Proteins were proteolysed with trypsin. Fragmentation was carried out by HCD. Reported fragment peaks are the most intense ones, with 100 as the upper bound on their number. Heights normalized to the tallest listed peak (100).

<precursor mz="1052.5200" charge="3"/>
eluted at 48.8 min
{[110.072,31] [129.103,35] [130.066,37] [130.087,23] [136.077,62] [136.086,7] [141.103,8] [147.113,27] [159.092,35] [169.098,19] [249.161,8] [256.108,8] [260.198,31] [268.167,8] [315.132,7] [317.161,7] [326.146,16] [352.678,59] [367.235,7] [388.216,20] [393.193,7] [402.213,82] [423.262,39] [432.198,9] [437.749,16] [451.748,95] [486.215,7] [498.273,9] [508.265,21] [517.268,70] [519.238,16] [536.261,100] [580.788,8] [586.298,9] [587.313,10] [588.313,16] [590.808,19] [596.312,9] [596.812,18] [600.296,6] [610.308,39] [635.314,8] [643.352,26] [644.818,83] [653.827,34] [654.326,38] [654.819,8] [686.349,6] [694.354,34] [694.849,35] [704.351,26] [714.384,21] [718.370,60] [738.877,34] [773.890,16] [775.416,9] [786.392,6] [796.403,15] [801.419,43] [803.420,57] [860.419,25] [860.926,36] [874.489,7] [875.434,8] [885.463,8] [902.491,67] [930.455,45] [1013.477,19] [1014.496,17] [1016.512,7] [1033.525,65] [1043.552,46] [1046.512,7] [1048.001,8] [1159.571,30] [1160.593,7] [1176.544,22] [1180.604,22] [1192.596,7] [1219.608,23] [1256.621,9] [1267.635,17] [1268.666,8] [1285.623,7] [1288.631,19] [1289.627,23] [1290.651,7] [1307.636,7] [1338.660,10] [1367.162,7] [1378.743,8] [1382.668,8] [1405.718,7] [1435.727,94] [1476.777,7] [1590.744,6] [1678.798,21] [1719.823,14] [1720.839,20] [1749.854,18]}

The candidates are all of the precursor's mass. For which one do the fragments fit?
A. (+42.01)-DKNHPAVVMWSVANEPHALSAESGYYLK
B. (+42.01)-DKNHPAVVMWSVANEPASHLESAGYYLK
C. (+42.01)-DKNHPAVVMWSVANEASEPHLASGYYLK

B

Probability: 99%
Annotation: 110.072 imm H, 129.103 y_1-18, 130.087 y_1-17, 136.077 imm Y, 147.113 y_1, 159.092 imm W, 260.198 y_2, 268.167 PAV internal, 315.132 ANE internal, 367.235 PAVV internal, 393.193 PASH internal, 423.262 y_3, 519.238 b_4-18, 590.808 y_10^2+, 643.352 y_5, 654.326 b_11^2+, 694.849 b_12-18^2+, 714.384 y_6, 718.370 y_13^2+, 773.890 y_14-18^2+, 786.392 b_7-18, 796.403 b_14^2+, 801.419 y_7, 860.926 b_15^2+, 875.434 y_16^2+, 885.463 b_8-18, 930.455 y_8, 1016.512 b_9-18, 1043.552 y_9, 1046.512 prec-18^3+, 1048.001 b_19-18^2+, 1180.604 y_10, 1267.635 y_11, 1285.623 b_24^2+, 1289.627 b_11-18, 1307.636 b_11, 1338.660 y_12, 1367.162 b_25^2+, 1435.727 y_13, 1678.798 y_15, 1720.839 b_15, 1749.854 y_16